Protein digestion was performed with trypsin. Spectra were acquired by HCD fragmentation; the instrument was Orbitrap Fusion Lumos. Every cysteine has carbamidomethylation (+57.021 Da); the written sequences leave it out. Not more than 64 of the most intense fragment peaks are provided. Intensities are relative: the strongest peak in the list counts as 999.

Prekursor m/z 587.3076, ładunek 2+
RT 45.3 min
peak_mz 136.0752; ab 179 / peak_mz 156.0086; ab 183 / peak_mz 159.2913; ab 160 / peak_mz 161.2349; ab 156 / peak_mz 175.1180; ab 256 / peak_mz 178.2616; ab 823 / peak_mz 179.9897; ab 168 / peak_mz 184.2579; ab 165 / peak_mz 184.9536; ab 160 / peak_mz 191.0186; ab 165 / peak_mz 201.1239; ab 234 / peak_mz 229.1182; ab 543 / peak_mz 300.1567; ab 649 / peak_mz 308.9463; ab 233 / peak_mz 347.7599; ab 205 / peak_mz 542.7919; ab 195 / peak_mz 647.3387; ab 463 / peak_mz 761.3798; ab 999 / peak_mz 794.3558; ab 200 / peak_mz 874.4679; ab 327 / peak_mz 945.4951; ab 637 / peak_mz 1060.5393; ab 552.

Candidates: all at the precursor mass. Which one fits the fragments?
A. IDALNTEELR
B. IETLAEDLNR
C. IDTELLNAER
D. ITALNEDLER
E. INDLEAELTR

The answer is A. b and y ions with a match: 8 for A, 2 for B, 4 for C, 2 for D and 2 for E.

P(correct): 99%
Fragment annotation:
ion	m/z
y1 +R	175.12
y5	647.34
y6 +N	761.38
y7 +L	874.47
y8 +A	945.50
y9 +D	1060.54
b2 +ID	229.12
b3 +A	300.16
a2	201.12